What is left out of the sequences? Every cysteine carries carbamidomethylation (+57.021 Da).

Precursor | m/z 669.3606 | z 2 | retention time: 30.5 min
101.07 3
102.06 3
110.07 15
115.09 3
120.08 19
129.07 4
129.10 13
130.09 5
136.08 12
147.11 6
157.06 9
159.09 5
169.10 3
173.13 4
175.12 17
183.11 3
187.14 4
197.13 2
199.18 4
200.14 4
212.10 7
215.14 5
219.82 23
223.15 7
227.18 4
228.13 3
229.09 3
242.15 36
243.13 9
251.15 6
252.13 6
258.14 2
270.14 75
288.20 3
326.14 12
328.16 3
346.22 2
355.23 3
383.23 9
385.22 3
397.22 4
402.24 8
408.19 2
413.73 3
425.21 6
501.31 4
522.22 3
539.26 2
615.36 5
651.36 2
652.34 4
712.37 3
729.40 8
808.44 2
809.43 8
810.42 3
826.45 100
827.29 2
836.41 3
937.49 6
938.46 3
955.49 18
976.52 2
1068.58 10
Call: [Formyl]-QILEPNNVNLR (prob. 0.90)
Mass error: -2.4 ppm
Intensity explained: 73%
Protein: Pyruvate kinase (PF3D7_0626800, C6KTA4)
Taxon: Plasmodium falciparum
Precursor neutral mass: 1336.707 Da
Order not shown by the fragments: none
Peak labels:
101.07 3 immonium Q
102.06 3 immonium E
110.07 15 unknown
115.09 3 unknown
120.08 19 unknown
129.07 4 a1
129.10 13 unknown
130.09 5 unknown
136.08 12 unknown
147.11 6 unknown
157.06 9 b1
159.09 5 unknown
169.10 3 unknown
173.13 4 unknown
175.12 17 y1
183.11 3 unknown
187.14 4 unknown
197.13 2 unknown
199.18 4 internal IL-CO
200.14 4 internal NL-CO
212.10 7 internal PN
215.14 5 internal LE-CO
219.82 23 unknown
223.15 7 unknown
227.18 4 internal IL
228.13 3 internal NL
229.09 3 internal NN
242.15 36 a2
243.13 9 internal LE
251.15 6 unknown
252.13 6 b2-H2O
258.14 2 unknown
270.14 75 b2
288.20 3 y2
326.14 12 internal PNN
328.16 3 internal NNV
346.22 2 unknown
355.23 3 a3
383.23 9 b3
385.22 3 y3-NH3
397.22 4 unknown
402.24 8 y3
408.19 2 unknown
413.73 3 y7(2+)
425.21 6 internal PNNV
501.31 4 y4
522.22 3 unknown
539.26 2 internal PNNVN
615.36 5 y5
651.36 2 unknown
652.34 4 internal PNNVNL
712.37 3 y6-NH3
729.40 8 y6
808.44 2 unknown
809.43 8 y7-NH3
810.42 3 unknown
826.45 100 y7
827.29 2 unknown
836.41 3 unknown
937.49 6 y8-H2O
938.46 3 y8-NH3
955.49 18 y8
976.52 2 unknown
1068.58 10 y9

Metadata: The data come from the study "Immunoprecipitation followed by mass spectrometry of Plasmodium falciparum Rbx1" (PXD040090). The sample material stems from Plasmodium falciparum 3D7. Sample details: genotype: episomal PfRbx1-myc expression; treatment: Myc-Trap immunoprecipitation; extract: anti-Myc immunoprecipitate eluate. Peptides were produced with trypsin as the protease. The fragmentation method was HCD, and the measurements were made on Q Exactive HF.